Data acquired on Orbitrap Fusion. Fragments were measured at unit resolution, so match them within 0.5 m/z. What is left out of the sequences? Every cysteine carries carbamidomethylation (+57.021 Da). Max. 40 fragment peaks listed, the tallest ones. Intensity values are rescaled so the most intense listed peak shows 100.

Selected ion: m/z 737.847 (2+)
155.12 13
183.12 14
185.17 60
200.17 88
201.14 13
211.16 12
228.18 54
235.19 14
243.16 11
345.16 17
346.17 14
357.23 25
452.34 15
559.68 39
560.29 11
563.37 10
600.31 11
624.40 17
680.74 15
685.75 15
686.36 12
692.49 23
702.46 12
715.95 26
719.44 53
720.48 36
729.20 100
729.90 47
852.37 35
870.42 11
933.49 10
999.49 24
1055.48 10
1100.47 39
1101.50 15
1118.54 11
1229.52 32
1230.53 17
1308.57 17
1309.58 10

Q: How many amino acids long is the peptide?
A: It contains 11 residues.

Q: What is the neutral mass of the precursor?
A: Evaluating 2 × (m/z − 1.00728) gives 1473.679 Da.

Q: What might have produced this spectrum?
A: {"NLETFCEETR[Label:13C(6)15N(4)]R[Label:13C(6)15N(4)]": "confident"}

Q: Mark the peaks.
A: parent-H2O^2 729.20 | a(2) 200.17 | y(1) 185.17 | b(2) 228.18 | y(8)^2 559.68 | b(3) 357.23 | y(7)-H2O 999.49 | y(5)-H2O 692.49 | y(9)^2 624.40 | y(3) 452.34 | y(10)^2 680.74 | b(2)-NH3 211.16 | y(8) 1118.54 | y(6) 870.42 | y(4)-H2O 563.37

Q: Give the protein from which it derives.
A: Leucine--tRNA ligase, cytoplasmic (LARS1, Q9P2J5), residues 549 to 559.